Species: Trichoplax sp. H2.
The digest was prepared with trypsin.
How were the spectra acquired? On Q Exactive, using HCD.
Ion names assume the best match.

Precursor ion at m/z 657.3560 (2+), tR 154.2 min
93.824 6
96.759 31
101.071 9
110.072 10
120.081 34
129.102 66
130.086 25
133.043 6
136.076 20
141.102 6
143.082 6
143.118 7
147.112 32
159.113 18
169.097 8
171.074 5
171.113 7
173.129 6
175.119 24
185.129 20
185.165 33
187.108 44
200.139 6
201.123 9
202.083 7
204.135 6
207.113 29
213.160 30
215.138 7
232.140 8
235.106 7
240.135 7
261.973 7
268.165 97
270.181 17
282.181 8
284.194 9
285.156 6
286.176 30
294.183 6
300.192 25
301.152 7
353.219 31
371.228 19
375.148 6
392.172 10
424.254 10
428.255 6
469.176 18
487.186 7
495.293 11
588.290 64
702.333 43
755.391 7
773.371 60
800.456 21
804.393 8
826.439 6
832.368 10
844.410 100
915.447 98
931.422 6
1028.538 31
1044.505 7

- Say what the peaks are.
    175.119 y1+ +R
  232.140 y2+ +G
  392.172 y3+ +C[+57.0215]
  588.290 y5+ +PV
  702.333 y6+ +N
  773.371 y7+ +A
  844.410 y8+ +A
  915.447 y9+ +A
  1028.538 y10+ +L
  187.108 b2+ +VS
  286.176 b3+ +V
  375.148 y3-NH3+
  169.097 b2-H2O+
  268.165 b3-H2O+
  159.113 a2+
  143.082 internal AA
  185.129 internal LA
  185.165 internal VL-CO
  213.160 internal VL
  282.181 internal SVL-H2O
  300.192 internal SVL
  371.228 internal SVLA
  133.043 imm C(cam)

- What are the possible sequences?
  VSVLAAANPVC[+57.0215]GR
Chance of being right: 99%

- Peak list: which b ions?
  b2 and b3.

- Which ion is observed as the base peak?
  m/z 844.410 is due to y8+, that is, the last 8 residues (AANPVCGR), charge 1+.

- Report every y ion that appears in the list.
  y1, y2, y3, y5, y6, y7, y8, y9 and y10.